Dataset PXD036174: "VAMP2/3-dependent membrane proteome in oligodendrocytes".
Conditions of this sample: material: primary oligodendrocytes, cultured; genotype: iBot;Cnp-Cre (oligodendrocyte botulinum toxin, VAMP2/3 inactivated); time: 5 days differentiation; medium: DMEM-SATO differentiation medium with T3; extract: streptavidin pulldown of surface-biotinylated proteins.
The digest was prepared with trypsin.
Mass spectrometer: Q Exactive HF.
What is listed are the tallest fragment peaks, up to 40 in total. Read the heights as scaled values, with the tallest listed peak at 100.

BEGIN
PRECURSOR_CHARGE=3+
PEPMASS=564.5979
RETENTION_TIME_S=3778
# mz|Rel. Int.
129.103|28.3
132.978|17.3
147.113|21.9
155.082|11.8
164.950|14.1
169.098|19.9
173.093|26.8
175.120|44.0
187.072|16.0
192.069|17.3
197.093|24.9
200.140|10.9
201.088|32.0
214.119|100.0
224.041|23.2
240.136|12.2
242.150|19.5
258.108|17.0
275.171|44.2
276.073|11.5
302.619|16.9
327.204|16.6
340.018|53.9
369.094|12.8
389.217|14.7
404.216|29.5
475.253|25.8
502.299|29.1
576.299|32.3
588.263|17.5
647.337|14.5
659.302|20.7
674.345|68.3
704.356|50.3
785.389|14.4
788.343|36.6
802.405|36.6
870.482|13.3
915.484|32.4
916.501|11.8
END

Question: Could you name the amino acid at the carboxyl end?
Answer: Lysine, i.e. K.

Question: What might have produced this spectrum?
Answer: KESGEGAEAEGATAEGAK
Conf.: 99%
Close rivals: none close

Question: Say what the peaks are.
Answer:
147.113: y1
275.171: y3
404.216: y4
475.253: y5
576.299: y6
647.337: y7
704.356: y8
173.093: b3(2+)
588.263: b6
659.302: b7
788.343: b8
129.103: y1-18
200.140: y2-18
240.136: b2-18
258.108: int(EGA)
Likely also present: VNLQGDIVDR, 2+, precursor 564.81. Ions: y1 175.120, b2 214.119, b3 327.204, y3 389.217, y4 502.299, y6 674.345, y7 802.405